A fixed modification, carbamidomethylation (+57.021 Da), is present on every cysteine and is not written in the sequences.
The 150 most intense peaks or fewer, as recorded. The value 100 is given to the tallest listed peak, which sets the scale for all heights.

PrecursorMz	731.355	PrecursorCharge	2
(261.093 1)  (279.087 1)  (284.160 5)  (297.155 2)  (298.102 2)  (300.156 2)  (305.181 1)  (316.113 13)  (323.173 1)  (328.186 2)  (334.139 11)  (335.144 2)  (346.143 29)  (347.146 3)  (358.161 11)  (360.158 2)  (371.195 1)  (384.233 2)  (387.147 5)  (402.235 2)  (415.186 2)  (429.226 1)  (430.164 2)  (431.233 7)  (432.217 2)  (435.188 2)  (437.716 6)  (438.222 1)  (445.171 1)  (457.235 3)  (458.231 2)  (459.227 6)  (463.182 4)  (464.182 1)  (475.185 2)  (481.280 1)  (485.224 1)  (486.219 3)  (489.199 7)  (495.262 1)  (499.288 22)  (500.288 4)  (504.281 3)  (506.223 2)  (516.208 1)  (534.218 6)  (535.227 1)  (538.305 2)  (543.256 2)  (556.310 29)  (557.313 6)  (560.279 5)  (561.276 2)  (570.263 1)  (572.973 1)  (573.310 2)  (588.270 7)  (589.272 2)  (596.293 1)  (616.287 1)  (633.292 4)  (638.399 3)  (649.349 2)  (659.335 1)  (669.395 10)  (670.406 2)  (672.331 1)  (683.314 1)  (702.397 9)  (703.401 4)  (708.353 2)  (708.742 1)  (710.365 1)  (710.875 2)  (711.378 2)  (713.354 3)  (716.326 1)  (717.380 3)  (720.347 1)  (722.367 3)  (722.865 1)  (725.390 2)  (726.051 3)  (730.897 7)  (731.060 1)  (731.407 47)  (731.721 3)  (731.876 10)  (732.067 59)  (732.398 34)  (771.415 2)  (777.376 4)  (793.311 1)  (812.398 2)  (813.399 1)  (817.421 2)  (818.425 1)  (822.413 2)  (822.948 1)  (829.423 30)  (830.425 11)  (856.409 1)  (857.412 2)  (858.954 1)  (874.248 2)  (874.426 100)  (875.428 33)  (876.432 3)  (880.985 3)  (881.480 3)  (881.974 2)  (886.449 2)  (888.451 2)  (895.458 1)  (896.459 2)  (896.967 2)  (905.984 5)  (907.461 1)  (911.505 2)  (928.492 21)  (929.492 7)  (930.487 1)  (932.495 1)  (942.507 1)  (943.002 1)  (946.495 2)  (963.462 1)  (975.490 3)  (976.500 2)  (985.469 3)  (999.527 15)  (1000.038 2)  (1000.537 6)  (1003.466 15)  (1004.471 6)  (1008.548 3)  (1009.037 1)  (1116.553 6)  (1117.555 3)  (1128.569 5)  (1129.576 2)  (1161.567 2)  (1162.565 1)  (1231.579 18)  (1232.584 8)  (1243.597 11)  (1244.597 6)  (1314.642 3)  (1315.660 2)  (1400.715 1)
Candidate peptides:
1. FADEAVCIGPPASK | 99%
Molecular formula: C64H100N16O21S
Monoisotopic mass: 1460.6970 Da
Intensity explained: 29%
Cleavages seen: 11 of 13
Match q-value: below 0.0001
Neutral mass: 1460.695 Da
What each peak is: 305.181 [y3]; 402.235 [y4]; 499.288 [y5]; 556.310 [y6]; 669.395 [y7]; 829.423 [y8]; 928.492 [y9]; 999.527 [y10]; 1128.569 [y11]; 1243.597 [y12]; 1314.642 [y13]; 334.139 [b3]; 463.182 [b4]; 534.218 [b5]; 633.292 [b6]; 793.311 [b7]; 481.280 [y5-H2O]; 812.398 [y8-NH3]; 445.171 [b4-H2O]; 516.208 [b5-H2O]; 435.188 [a4]; 506.223 [a5]; 298.102 [ADE-H2O internal]; 316.113 [ADE internal]; 323.173 [GPPA internal]; 387.147 [ADEA internal]; 335.144 [b3 isotope]; 464.182 [b4 isotope]; 500.288 [y5 isotope]; 535.227 [b5 isotope]; 557.313 [y6 isotope]; 813.399 [y8-NH3 isotope]; 830.425 [y8 isotope]; 929.492 [y9 isotope]; 1000.537 [y10 isotope]; 1129.576 [y11 isotope]; 1244.597 [y12 isotope]
Looks chimeric with: AVEGEGTDPGM[Oxidation]LLR, 2+, precursor 730.86. Ions: 300.156 [b3]; 486.219 [b5]; 702.397 [y6]; 817.421 [y7]; 975.490 [y9]

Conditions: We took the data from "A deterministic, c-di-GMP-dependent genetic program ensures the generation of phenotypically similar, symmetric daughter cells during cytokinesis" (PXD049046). Derived from Myxococcus xanthus. Recorded for this sample: material: cells; treatment: biotin 100 µM and cephalexin 35 µg/ml; time: 4 h; medium: 1% CTT liquid medium; extract: streptavidin enrichment of biotinylated proteins, on-bead tryptic digest. Protease used: trypsin. Precursors were fragmented using HCD; instrument: Orbitrap Exploris 480.